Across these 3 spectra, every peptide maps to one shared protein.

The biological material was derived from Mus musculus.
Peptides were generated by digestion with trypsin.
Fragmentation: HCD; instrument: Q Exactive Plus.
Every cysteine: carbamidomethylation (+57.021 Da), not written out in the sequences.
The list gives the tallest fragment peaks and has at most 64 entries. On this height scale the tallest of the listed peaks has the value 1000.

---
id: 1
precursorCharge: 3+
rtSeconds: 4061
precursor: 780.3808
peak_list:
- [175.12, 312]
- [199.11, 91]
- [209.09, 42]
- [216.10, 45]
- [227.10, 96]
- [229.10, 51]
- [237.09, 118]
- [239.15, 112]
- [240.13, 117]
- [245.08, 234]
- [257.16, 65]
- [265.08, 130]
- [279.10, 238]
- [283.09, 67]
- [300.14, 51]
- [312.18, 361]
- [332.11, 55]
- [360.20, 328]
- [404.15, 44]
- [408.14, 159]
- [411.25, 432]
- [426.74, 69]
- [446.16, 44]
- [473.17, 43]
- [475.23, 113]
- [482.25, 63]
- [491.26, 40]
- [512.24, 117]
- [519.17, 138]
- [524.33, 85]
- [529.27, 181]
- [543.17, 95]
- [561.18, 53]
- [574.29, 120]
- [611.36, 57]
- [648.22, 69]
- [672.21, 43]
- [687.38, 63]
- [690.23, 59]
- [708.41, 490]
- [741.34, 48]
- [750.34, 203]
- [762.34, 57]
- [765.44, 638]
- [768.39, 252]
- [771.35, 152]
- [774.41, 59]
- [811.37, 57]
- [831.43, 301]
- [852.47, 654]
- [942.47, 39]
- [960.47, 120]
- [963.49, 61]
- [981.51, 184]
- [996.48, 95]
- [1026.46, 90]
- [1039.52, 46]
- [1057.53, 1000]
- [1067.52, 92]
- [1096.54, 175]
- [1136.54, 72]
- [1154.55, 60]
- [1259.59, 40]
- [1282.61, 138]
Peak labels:
- y1, 175.12
- y3, 360.20
- y4, 475.23
- y5, 574.29
- y6, 687.38
- y7, 774.41
- y8, 831.43
- y9, 960.47
- y10, 1057.53
- y10++, 529.27
- b2, 257.16
- b7, 768.39
- b9, 996.48
- b10, 1067.52
- b11, 1154.55
- b12, 1282.61
- y9-H2O, 942.47
- y10-H2O, 1039.52
- b2-H2O, 239.15
- b2-NH3, 240.13
- b11-H2O, 1136.54
- int PMA, 300.14
- int PPTSE, 512.24
Assignment: KQPPTSEPMASQPEGSLVDGQR
Posterior probability: 99%

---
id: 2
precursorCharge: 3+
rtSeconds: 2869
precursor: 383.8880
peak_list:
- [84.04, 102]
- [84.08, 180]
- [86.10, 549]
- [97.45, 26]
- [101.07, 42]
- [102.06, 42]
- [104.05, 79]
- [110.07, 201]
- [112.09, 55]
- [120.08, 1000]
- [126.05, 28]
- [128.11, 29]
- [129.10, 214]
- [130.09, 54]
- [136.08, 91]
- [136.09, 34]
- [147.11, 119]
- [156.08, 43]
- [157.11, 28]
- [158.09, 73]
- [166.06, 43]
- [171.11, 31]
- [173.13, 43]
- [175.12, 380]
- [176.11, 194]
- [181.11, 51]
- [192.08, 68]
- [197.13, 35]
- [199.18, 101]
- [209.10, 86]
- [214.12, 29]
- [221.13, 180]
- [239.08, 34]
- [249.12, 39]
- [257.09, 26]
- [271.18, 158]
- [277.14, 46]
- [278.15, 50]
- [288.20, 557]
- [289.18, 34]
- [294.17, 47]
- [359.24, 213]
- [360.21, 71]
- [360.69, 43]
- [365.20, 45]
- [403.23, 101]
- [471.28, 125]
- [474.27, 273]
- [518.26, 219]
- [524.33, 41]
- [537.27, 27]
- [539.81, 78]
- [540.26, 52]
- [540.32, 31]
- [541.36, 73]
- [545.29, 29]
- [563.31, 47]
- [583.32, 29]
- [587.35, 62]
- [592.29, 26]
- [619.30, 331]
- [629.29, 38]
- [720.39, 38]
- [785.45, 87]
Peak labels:
- y1, 175.12
- y2, 288.20
- y3, 359.24
- y4, 474.27
- y5, 587.35
- y7, 785.45
- y8++, 471.28
- y9++, 539.81
- y9+++, 360.21
- b2, 209.10
- b3, 365.20
- b5, 563.31
- y1-H2O, 157.11
- y1-NH3, 158.09
- b5-H2O, 545.29
- a2, 181.11
- int HR, 294.17
- imm(L/I), 86.10
- imm(H), 110.07
- imm(R-NH3), 112.09
Assignment: AHRPTLDALR
Posterior probability: 99%

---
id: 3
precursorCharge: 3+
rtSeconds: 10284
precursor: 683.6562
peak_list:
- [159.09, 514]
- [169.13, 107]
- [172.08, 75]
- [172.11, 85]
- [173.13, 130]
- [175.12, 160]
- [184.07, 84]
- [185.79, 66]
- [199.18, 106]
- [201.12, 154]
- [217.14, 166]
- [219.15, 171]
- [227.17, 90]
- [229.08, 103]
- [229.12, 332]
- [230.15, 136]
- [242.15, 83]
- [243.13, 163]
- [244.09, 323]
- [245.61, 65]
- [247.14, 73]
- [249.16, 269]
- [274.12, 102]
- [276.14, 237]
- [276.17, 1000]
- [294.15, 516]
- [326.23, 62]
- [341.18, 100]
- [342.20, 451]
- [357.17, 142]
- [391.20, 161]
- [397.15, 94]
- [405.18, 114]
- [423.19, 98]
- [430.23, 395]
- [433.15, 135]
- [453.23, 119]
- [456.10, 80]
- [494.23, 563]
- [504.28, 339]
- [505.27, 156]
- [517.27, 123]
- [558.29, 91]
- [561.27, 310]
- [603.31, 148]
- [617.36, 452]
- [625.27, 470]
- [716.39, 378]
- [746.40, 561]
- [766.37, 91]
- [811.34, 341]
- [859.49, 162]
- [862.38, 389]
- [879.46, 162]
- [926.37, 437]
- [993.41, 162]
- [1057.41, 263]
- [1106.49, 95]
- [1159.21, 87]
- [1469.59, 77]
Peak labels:
- y2, 294.15
- y3, 423.19
- y4, 494.23
- y5, 625.27
- y6, 811.34
- y7, 926.37
- y8, 1057.41
- b2, 247.14
- b5, 603.31
- b6, 716.39
- b7, 879.46
- y2-CH4SO, 230.15
- y2-H2O, 276.14
- y3-H2O, 405.18
- y4-CH4SO, 430.23
- y5-CH4SO, 561.27
- y7-CH4SO, 862.38
- y8-CH4SO, 993.41
- y9-CH4SO, 1106.49
- a2, 219.15
- int DLL, 342.20
- int QDL, 357.17
- int MDW, 433.15
- imm(W), 159.09
Assignment: VFQDLLYLMDWMAEM[Oxidation]K
Posterior probability: 99%

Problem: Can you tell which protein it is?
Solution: Spectrin beta chain (Sptbn2, Q68FG2).